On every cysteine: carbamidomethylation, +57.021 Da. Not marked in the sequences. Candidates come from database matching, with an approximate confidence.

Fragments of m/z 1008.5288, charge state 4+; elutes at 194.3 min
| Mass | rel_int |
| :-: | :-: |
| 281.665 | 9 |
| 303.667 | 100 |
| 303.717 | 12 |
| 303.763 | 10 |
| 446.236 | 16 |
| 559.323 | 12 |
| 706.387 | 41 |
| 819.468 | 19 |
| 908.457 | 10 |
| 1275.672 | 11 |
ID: TIINNYSEDASVLISTHLISDIEQVLDEVIFINQGK
ID confidence: 0.60
Alternative assignments: another sequence or form, probability 0.40
Ion assignments:
ion	m/z
y4	446.236
y5	559.323
y6	706.387
y7	819.468
y11	1275.672

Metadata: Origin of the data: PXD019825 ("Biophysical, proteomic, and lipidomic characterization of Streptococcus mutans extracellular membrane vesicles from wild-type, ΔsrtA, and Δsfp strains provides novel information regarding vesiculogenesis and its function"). Biological source: Streptococcus mutans serotype C. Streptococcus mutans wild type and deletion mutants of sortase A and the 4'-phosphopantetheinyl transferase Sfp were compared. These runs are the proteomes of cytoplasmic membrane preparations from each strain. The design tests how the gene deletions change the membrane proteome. Experimental condition: material: cytoplasmic membrane; medium: Terleckyj defined medium; genotype: wild type. The proteins had been digested by trypsin. The mass spectrometer was Q Exactive HF.